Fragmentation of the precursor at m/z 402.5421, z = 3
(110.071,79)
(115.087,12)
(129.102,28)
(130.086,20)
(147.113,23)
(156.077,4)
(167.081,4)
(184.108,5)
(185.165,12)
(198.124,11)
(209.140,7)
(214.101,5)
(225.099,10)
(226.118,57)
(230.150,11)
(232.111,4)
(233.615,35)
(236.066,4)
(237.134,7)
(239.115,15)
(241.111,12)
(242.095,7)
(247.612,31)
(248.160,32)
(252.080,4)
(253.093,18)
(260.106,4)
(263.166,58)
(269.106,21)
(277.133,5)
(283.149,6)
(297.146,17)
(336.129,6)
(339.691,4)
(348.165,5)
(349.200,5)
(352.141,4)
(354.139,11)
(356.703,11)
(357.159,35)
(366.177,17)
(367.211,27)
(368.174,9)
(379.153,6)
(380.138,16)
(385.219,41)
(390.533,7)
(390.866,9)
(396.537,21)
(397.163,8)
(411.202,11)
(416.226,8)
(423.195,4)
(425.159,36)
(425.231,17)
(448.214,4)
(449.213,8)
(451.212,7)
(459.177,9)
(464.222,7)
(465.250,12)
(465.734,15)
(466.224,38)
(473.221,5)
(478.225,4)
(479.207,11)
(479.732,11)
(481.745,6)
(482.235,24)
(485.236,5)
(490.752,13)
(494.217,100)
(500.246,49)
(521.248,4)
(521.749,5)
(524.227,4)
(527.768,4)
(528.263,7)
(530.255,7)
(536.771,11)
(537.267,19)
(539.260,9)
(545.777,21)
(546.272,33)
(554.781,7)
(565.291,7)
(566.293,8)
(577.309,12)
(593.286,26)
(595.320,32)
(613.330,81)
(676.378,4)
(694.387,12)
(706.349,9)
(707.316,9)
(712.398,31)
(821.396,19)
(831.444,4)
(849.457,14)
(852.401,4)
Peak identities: [(110.07, "Imm-H"), (129.10, "y1-18"), (130.09, "y1-17"), (147.11, "y1"), (184.11, "y3-18^2"), (198.12, "a2"), (209.14, "int(HV-28)"), (225.10, "int(DH-28)"), (226.12, "b2"), (230.15, "y2-18"), (232.11, "int(QM-28)"), (237.13, "int(HV)"), (239.12, "int(HT)"), (241.11, "int(MH-28)"), (247.61, "b4^2"), (248.16, "y2"), (253.09, "int(DH)"), (260.11, "int(QM)"), (269.11, "int(MH)"), (297.15, "b5^2"), (336.13, "int(DHT-18)"), (354.14, "int(DHT)"), (356.70, "y6^2"), (357.16, "b3"), (366.18, "int(IDH)"), (367.21, "y3-18"), (368.17, "int(MHV)"), (385.22, "y3"), (396.54, "precursor-18^3"), (397.16, "int(QMH)"), (411.20, "b7^2"), (416.23, "y7-18^2"), (425.23, "y7^2"), (466.22, "a4"), (479.73, "b8^2"), (481.75, "y8-18^2"), (482.24, "y4-18"), (490.75, "y8^2"), (494.22, "b4"), (500.25, "y4"), (521.25, "b9-18^2"), (521.75, "b9-18^2 13C"), (530.26, "b9^2"), (545.78, "y9-18^2"), (546.27, "y9-17^2"), (554.78, "y9^2"), (565.29, "a5"), (593.29, "b5"), (595.32, "y5-18"), (613.33, "y5"), (694.39, "y6-18"), (712.40, "y6"), (821.40, "b7"), (831.44, "y7-18"), (849.46, "y7")]
Candidates: {"PQMHVIDHTK": 0.99}
Modifications: none; Calculated monoisotopic mass: 1204.6023 Da; Error: +1.8 ppm; Share of listed intensity explained: 73%; Bonds covered: 9 of 9; Neutral mass: 1204.604 Da; Order not shown by the fragments: none

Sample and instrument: This one is from Homo sapiens. The peptide ions were fragmented by HCD.